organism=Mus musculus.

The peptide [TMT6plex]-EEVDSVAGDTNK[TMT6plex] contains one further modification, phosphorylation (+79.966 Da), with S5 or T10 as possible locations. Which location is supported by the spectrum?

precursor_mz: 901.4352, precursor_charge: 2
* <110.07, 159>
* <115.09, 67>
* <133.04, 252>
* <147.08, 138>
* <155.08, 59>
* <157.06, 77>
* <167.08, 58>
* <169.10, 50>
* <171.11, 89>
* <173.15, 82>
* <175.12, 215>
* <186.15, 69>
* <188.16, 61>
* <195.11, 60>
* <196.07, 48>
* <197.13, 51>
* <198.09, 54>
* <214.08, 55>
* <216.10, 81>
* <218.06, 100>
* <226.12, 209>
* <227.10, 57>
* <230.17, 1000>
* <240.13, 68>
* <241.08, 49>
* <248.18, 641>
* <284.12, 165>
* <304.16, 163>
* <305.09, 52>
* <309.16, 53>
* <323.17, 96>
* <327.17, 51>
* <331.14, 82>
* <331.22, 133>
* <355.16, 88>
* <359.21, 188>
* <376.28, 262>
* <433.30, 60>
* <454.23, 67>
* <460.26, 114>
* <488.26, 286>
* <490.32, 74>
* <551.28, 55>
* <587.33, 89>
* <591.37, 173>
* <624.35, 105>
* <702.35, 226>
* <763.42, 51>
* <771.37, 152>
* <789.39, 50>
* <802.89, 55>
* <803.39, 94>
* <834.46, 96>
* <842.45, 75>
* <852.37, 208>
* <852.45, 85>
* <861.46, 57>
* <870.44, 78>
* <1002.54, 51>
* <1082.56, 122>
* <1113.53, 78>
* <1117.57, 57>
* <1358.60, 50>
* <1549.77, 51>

The modified site is S5, giving [TMT6plex]-EEVDS[Phospho]VAGDTNK[TMT6plex]. The evidence from y3+ at 591.37, y5+ at 763.42 and y6+ at 834.46 fits S5 and not T10.

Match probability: 99%
What each peak is:
cleaved tag	230.17
a1+	331.22
b1+	359.21
y1+	376.28
a2+	460.26
b2+	488.26
y2+	490.32
b3+	587.33
y3+	591.37
b4+	702.35
y5+	763.42
b5-H3PO4+	771.37
y6+	834.46
parent-H3PO4++	852.45
b6-H3PO4+	870.44
y8-H3PO4+	1002.54
b9-H3PO4+	1113.53
y9-H3PO4+	1117.57